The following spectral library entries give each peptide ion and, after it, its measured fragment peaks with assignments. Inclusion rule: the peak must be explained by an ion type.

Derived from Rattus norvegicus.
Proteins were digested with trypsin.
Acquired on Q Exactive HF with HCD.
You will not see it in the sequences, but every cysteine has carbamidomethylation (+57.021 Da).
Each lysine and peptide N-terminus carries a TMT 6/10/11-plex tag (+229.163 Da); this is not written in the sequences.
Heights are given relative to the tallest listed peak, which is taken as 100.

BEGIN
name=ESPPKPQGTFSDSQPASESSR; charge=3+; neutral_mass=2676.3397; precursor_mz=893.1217
MZ          norm. int.  annotation
112.088     4           imm R-NH3
175.119     19          y1
230.171     33          intact tag
245.127     4           y2-NH3
331.220     10          a1
332.157     5           y3-NH3
349.183     25          y3
359.213     46          b1
418.252     6           a2
446.246     47          b2
499.307     90          b5^2+
565.264     4           y5
611.862     31          b7^2+
636.299     4           y6
639.409     5           SPPK internal
640.378     8           b8^2+
640.883     9           b8^2+ 13C
690.902     17          b9^2+
716.327     8           y7-NH3
733.347     42          y7
755.429     5           b10-H2O^2+
764.443     14          b10^2+
807.956     11          b11^2+
840.888     11          y16^2+
856.462     5           b12-H2O^2+
861.412     6           y8
865.461     100         b12^2+
887.127     48          prec-H2O^3+
908.985     17          b13^2+
948.439     80          y9
964.009     5           b14-H2O^2+
964.516     8           b14-H2O^2+ 13C
973.008     45          b14^2+
997.620     12          b5
1057.064    12          b16^2+
1063.466    6           y10
1068.030    8           y18^2+
1116.560    40          y19^2+
1150.497    13          y11
1151.091    4           y20-H2O^2+
1160.091    30          y20^2+
1165.091    10          b18^2+
1297.575    12          y12
1398.628    5           y13
1455.638    19          y14
1680.740    28          y16
END
Confidence: very strong

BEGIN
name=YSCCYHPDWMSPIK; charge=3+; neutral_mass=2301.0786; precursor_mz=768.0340
MZ          norm. int.  annotation
110.072     91          imm H
133.043     5           imm C(cam)
136.076     29          imm Y
159.092     15          imm W
213.087     19          PD internal
230.171     52          intact tag
376.276     66          y1
393.234     7           b1
399.166     25          PDW internal
480.262     6           b2
489.361     23          y2
550.730     24          b6^2+
586.414     100         y3
601.824     5           y8^2+
617.238     6           PDWMS internal
640.299     8           b3
656.770     54          b8^2+
661.348     7           y9-H2O^2+
673.446     85          y4
749.809     16          b9^2+
762.033     7           prec-H2O^3+
772.331     6           a4
800.328     29          b4
804.487     35          y5
849.836     8           b11-H2O^2+
935.398     18          a5
963.391     59          b5
990.568     28          y6
1072.454    17          a6
1100.449    42          b6
1105.603    10          y7
1202.647    40          y8
END
Confidence: very strong

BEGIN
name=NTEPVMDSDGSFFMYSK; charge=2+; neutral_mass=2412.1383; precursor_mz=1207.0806
MZ          norm. int.  annotation
120.081     4           imm F
169.134     1           PV-CO internal
197.129     2           PV internal
230.170     37          intact tag
316.219     4           a1
344.213     23          b1
376.276     21          y1
417.266     7           a2
427.248     1           b2-H2O
443.195     2           PVMD internal
445.261     20          b2
463.309     28          y2
546.308     19          a3
556.294     5           b3-H2O
557.280     2           b3-NH3
574.304     100         b3
626.372     25          y3
645.256     2           PVMDSD internal
671.359     7           b4
742.432     6           a5
757.413     15          y4
770.425     21          b5
873.472     2           a6
901.466     11          b6
904.482     13          y5
920.434     3           y14^2+
999.473     2           b7-NH3
1016.493    35          b7
1051.548    7           y6
1103.525    3           b8
1138.584    4           y7
1195.603    36          y8
1198.081    22          prec-H2O^2+
1201.515    2           b9-NH3
1218.551    25          b9
1275.575    3           b10
1310.628    4           y9
1344.603    2           b11-H2O
1362.603    3           b11
1397.660    27          y10
1481.677    1           a12
1509.682    3           b12
1512.687    9           y11
1643.727    8           y12
1656.735    5           b13
1787.795    4           b14
1839.859    27          y14
1968.884    2           y15
2069.949    3           y16
END
Confidence: very strong

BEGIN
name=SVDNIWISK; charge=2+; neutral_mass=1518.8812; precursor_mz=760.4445
MZ          norm. int.  annotation
230.170     100         intact tag
317.202     9           b1
376.276     86          y1
416.271     5           b2
463.309     24          y2
531.298     29          b3
576.395     11          y3
645.339     14          b4
751.443     13          prec-H2O^2+
751.938     17          prec-NH3^2+
758.427     15          b5
944.502     14          b6
989.601     15          y6
1057.588    10          b7
END
Confidence: strong

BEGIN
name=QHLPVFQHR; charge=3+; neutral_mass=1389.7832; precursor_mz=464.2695
MZ          norm. int.  annotation
110.072     42          imm H
112.087     4           imm R-NH3
120.081     9           imm F
158.093     6           y1-NH3
169.134     26          PV-CO internal
175.119     42          y1
197.129     11          PV internal
230.171     22          intact tag
248.148     19          b2^2+
294.156     3           y4^2+
295.152     4           y2-NH3
304.690     3           b3^2+
312.178     6           y2
330.234     6           a1
343.692     2           y5^2+
353.219     3           b4^2+
358.229     38          b1
392.216     11          y6^2+
440.237     8           y3
467.295     17          a2
495.288     100         b2
570.279     4           y4-NH3
580.376     6           a3
587.305     39          y4
608.373     19          b3
686.373     20          y5
766.400     5           y6-NH3
783.427     64          y6
END
Confidence: very strong

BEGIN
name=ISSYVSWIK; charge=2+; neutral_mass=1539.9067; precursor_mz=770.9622
MZ          norm. int.  annotation
136.076     20          imm Y
159.092     7           imm W
230.171     100         intact tag
315.260     12          a1
343.255     24          b1
376.276     81          y1
430.289     5           b2
489.363     19          y2
517.317     7           b3
675.435     8           y3
680.384     8           b4
744.451     11          y4-H2O
762.482     19          y4
779.448     9           b5
861.536     5           y5
866.492     10          b6
1034.563    5           b7-H2O
1165.631    8           b8
1198.668    13          y8
END
Confidence: very strong